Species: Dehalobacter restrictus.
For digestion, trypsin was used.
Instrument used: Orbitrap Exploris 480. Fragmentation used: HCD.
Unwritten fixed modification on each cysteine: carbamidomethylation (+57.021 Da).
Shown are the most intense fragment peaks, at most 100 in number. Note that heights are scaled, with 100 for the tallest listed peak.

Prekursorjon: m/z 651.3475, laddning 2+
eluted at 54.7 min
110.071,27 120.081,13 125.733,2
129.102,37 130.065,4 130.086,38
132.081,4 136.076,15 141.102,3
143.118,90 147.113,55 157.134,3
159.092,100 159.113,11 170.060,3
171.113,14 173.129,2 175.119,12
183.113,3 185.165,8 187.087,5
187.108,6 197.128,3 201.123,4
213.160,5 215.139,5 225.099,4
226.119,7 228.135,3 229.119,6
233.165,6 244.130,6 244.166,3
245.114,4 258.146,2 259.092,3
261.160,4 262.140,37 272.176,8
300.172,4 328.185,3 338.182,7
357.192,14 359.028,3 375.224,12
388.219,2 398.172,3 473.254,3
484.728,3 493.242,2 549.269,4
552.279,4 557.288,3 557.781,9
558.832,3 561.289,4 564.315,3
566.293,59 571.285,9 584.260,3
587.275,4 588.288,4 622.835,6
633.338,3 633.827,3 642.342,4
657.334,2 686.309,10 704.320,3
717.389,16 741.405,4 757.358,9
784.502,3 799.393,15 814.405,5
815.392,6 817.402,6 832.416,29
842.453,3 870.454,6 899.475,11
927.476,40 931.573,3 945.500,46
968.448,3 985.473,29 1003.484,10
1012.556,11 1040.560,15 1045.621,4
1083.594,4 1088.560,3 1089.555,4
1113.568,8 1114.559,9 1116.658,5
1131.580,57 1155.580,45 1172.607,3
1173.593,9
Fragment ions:
mz,ion
147.113,y1
262.140,y2
375.224,y3
561.289,y5
717.389,y6
832.416,y7
945.500,y8
473.254,y8++
1131.580,y9
566.293,y9++
622.835,y10++
171.113,b2
357.192,b3
741.405,b6
927.476,b8
1040.560,b9
1155.580,b10
129.102,y1-H2O
130.086,y1-NH3
244.130,y2-H2O
245.114,y2-NH3
814.405,y7-H2O
815.392,y7-NH3
1113.568,y9-H2O
1114.559,y9-NH3
557.288,y9-H2O++
557.781,y9-NH3++
143.118,a2
899.475,a8
1012.556,a9
642.342,prec-H2O++
201.123,int. LD-CO
229.119,int. LD
272.176,int. IW-CO
300.172,int. IW
159.092,imm. W
Plausible peptides:
1. GIWLDRGELDK 99%
Modified residues: none; Formula: C58H92N16O18; Explained intensity: 70%; Bond coverage: 9 of 10; Species: Dehalobacter restrictus; Measured neutral mass: 1300.680 Da; Order not shown by the fragments: G7-E8
Another precursor seems to contribute: SVANFTRPLGIK/2 at m/z 651.88, with b2 187.108, b3 258.146, y7 784.502, y8 931.573, y9 1045.621, y10 1116.658